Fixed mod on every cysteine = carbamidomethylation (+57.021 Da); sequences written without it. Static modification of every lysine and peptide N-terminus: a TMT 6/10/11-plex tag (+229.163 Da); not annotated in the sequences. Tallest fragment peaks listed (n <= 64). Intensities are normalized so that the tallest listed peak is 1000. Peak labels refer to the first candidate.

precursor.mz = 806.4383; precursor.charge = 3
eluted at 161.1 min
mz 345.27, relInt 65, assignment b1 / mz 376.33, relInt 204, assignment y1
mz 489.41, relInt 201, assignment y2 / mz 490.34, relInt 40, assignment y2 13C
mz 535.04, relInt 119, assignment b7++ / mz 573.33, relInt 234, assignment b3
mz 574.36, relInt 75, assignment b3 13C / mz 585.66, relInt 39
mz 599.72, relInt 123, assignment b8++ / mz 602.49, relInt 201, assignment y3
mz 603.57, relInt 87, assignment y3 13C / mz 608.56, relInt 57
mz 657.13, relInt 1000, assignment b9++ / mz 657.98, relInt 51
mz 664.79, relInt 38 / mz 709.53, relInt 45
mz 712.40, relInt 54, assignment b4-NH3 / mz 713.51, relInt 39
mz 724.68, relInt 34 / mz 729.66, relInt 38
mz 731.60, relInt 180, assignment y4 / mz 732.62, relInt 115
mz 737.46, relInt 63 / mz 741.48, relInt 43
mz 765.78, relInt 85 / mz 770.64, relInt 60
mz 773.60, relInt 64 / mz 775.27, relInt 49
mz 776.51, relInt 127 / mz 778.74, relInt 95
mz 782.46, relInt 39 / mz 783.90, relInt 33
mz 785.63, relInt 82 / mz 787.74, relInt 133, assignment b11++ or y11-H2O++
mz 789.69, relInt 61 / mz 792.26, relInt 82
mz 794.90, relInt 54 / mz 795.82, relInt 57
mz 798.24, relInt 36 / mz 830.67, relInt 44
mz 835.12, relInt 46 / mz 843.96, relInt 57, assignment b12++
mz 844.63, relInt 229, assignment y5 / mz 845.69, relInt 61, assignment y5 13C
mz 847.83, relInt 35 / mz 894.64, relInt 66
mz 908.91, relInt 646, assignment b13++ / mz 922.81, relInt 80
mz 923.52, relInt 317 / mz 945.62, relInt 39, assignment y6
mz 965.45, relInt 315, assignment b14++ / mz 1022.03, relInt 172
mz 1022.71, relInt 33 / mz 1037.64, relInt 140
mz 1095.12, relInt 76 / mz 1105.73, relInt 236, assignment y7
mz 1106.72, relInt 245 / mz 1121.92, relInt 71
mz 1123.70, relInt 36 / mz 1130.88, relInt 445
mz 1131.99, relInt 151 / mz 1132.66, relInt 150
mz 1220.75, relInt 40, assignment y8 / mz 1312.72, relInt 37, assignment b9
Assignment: DLDRPLEEDCTLELLK
ID confidence: confident
Could also be: none found
Modified residues: only the fixed ones | Calculated monoisotopic mass: 2416.2925 Da | Error: +0.2 ppm | Intensity explained: 55% | Neutral mass: 2416.293 Da | Residues the ladder does not order: L2-D3, R4-E7

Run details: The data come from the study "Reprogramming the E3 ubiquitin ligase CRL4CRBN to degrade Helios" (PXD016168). The origin of the sample is Homo sapiens. Sample conditions: run type: fraction series; strain: Jurkat; material: cells; health: T-cell acute lymphoblastic leukemia cell line; time: 4 hours; tmt channels: vehicle (DMSO) x3, ALV1 1 µM, ALV2 1 µM; fraction: 13. Proteolysis: trypsin. Instrument: Orbitrap Fusion Lumos, CID. Expect fragment mass errors of up to 0.5 m/z.